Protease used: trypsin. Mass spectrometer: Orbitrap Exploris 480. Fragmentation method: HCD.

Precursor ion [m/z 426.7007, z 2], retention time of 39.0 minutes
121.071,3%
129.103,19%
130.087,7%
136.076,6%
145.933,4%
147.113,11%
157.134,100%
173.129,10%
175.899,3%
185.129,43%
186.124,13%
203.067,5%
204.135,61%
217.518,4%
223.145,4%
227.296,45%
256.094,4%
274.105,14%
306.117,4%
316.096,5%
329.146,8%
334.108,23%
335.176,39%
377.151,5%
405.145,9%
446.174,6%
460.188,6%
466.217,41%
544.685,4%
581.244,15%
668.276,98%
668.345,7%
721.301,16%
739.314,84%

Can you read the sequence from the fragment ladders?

A precursor at m/z 426.7007 with charge 2+ means a neutral mass of 851.387 Da.

The y series is read from the C-terminus and starts from water plus a proton (19.018):
y1 147.113: +128.095 = K
y2 204.135: +57.022 = G
y3 335.176: +131.041 = M
y4 466.217: +131.041 = M
y5 581.244: +115.027 = D
y6 668.276: +87.032 = S
y7 739.314: +71.038 = A
Step from the final y ion to the whole peptide (MH+): 113.08 = L/I

The peptide matched here is LASDMMGK; its mass is calculated as 851.388 Da. These steps cannot tell L from I.

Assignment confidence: near certain
Peak identities: 129.103 (y1-H2O) | 130.087 (y1-NH3) | 147.113 (y1) | 157.134 (a2) | 185.129 (b2) | 186.124 (y2-H2O) | 203.067 (SD internal) | 204.135 (y2) | 256.094 (ASD-H2O internal) | 274.105 (ASD internal) | 316.096 (SDM-H2O internal) | 334.108 (SDM internal) | 335.176 (y3) | 405.145 (ASDM internal) | 466.217 (y4) | 581.244 (y5) | 668.276 (y6) | 721.301 (y7-H2O) | 739.314 (y7)